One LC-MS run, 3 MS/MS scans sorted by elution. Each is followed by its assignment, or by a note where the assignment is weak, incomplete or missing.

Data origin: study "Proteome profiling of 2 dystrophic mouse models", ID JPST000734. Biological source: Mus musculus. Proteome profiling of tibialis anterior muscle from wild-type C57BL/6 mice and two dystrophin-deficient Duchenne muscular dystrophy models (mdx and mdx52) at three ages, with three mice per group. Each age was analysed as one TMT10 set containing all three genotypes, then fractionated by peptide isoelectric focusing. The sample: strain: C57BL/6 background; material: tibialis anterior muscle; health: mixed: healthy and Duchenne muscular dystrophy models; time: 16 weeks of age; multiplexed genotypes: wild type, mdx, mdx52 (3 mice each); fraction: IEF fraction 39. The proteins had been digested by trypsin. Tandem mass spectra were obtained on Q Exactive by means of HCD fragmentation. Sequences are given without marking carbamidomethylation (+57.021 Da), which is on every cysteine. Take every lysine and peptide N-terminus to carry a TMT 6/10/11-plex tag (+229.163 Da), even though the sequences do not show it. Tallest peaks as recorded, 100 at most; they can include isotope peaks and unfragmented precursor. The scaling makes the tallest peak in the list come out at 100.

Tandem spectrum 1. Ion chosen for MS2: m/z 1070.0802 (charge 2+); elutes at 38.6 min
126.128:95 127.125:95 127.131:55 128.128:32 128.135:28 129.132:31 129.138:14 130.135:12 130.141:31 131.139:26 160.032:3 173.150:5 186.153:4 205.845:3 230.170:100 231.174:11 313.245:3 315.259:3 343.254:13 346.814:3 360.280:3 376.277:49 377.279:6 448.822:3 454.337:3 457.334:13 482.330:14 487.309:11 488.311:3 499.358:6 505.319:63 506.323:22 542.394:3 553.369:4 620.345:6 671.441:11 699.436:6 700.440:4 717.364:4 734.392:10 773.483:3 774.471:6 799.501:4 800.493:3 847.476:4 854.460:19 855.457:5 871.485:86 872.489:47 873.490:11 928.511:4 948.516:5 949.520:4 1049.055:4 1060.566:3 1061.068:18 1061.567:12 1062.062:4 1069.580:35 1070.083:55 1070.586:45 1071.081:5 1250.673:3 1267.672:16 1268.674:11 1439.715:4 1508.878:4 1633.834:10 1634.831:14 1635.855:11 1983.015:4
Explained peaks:
376.277,y1
505.319,y2
620.345,y3
734.392,y4
847.476,y5
948.516,y6
1267.672,y9
1439.715,y11
343.254,b1
499.358,b2
699.436,b4
871.485,b6
928.511,b7
1633.834,b13
487.309,y2-H2O
717.364,y4-NH3
482.330,b2-NH3
553.369,b3-NH3
854.460,b6-NH3
315.259,a1
542.394,a3
671.441,a4
1060.566,precursor-H2O^2
1061.068,precursor-NH3^2
1069.580,precursor^2
230.170,tag ion
126.128,reporter
127.125,reporter
127.131,reporter
128.128,reporter
128.135,reporter
129.132,reporter
129.138,reporter
130.135,reporter
130.141,reporter
131.139,reporter
231.174,tag ion+i
377.279,y1+i
488.311,y2-H2O+i
506.323,y2+i
700.440,b4+i
855.457,b6-NH3+i
872.489,b6+i
873.490,b6+2i
949.520,y6+i
1061.567,precursor-NH3^2+i
1062.062,precursor-NH3^2+2i
1070.083,precursor^2+i
1070.586,precursor^2+2i
1071.081,precursor^2+3i
1268.674,y9+i
1634.831,b13+i
Peptide call: LRAEGDGVYTLNDEK with an M+1 precursor [0.99]
Mods: only the fixed ones; Theoretical neutral mass: 2137.1421 Da; Bonds covered: 11 of 14; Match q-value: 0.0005; Protein match: Haptoglobin (Hp, Q61646)

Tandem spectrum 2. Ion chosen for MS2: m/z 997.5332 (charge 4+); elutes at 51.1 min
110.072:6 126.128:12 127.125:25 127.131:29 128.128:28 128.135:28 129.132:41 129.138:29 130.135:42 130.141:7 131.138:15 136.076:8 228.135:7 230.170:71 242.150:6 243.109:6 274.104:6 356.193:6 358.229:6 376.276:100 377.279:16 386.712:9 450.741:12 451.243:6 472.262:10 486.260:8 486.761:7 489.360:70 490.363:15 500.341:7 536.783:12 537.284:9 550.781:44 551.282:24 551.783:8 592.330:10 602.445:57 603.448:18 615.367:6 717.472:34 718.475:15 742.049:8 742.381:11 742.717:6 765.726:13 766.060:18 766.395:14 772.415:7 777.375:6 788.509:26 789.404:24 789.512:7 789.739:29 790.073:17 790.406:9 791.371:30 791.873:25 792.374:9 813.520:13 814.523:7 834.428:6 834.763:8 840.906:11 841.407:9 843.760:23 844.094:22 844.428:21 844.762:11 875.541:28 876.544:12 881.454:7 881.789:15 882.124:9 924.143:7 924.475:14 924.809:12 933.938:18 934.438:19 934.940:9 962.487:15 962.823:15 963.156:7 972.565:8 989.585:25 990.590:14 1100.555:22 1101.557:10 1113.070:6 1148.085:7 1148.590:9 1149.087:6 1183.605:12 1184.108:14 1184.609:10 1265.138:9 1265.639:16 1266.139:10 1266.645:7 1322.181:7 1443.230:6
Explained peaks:
376.276,y1
489.360,y2
602.445,y3
717.472,y4
788.509,y5
875.541,y6
989.585,y7
358.229,b1
772.415,b4
386.712,b4^2
450.741,b5^2
486.260,b6^2
1100.555,b7
550.781,b7^2
924.475,b21^3
962.487,b22^3
972.565,y7-NH3
791.371,b12-H2O^2
840.906,b13-H2O^2
933.938,b15-H2O^2
1148.085,b17-H2O^2
1183.605,b18-H2O^2
1265.138,b19-H2O^2
1265.639,b19-NH3^2
228.135,internal-NL
274.104,internal-DGT
500.341,internal-KAA
615.367,internal-ADKA
136.076,imm Y
230.170,tag ion
126.128,reporter
127.125,reporter
127.131,reporter
128.128,reporter
128.135,reporter
129.132,reporter
129.138,reporter
130.135,reporter
130.141,reporter
131.138,reporter
377.279,y1+i
451.243,b5^2+i
486.761,b6^2+i
490.363,y2+i
551.282,b7^2+i
551.783,b7^2+2i
603.448,y3+i
718.475,y4+i
789.512,y5+i
791.873,b12-H2O^2+i
792.374,b12-H2O^2+2i
841.407,b13-H2O^2+i
876.544,y6+i
924.809,b21^3+i
934.438,b15-H2O^2+i
934.940,b15-H2O^2+2i
962.823,b22^3+i
963.156,b22^3+2i
990.590,y7+i
1101.557,b7+i
1148.590,b17-H2O^2+i
1149.087,b17-H2O^2+2i
1184.108,b18-H2O^2+i
1184.609,b18-H2O^2+2i
1266.139,b19-NH3^2+i
1266.645,b19-NH3^2+2i
Peptide call: QREEQAEPDGTEVADKAAYLQ(-17.03)NLNSADLLK [0.35]; anything else [0.65]

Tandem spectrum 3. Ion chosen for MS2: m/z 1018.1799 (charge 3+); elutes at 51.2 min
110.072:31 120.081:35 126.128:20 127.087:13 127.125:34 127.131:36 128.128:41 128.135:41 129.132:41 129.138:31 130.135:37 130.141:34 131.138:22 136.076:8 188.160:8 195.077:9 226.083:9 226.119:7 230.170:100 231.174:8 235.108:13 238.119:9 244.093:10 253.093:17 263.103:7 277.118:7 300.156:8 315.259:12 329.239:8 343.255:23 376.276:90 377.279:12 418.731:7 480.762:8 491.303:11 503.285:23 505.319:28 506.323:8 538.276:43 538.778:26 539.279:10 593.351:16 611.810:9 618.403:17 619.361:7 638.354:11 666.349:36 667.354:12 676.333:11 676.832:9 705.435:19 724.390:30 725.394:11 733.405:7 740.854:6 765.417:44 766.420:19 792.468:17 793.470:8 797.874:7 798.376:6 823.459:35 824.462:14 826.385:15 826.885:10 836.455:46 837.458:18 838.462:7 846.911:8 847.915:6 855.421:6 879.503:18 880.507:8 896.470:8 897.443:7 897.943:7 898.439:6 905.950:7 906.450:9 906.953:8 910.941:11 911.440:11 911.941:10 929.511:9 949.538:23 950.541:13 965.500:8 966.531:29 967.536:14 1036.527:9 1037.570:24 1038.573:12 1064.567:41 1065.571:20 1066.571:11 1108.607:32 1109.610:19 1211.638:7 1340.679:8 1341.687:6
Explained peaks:
376.276,y1
505.319,y2
618.403,y3
705.435,y4
792.468,y5
879.503,y6
966.531,y7
1037.570,y8
1108.607,y9
343.255,b1
503.285,b2
666.349,b3
765.417,b4
836.455,b5
949.538,b6
1064.567,b7
1211.638,b8
315.259,a1
638.354,a3
235.108,internal-DF-CO
263.103,internal-DF
300.156,internal-ALD
120.081,imm F
136.076,imm Y
230.170,tag ion
126.128,reporter
127.125,reporter
127.131,reporter
128.128,reporter
128.135,reporter
129.132,reporter
129.138,reporter
130.135,reporter
130.141,reporter
131.138,reporter
231.174,tag ion+i
377.279,y1+i
506.323,y2+i
667.354,b3+i
766.420,b4+i
793.470,y5+i
837.458,b5+i
838.462,b5+2i
880.507,y6+i
950.541,b6+i
967.536,y7+i
1038.573,y8+i
1065.571,b7+i
1066.571,b7+2i
1109.610,y9+i
Peptide call: LCYVALDFE(+14.02)QE(+14.02)M(+15.99)ATAASSSSLEK [0.50]; anything else [0.50]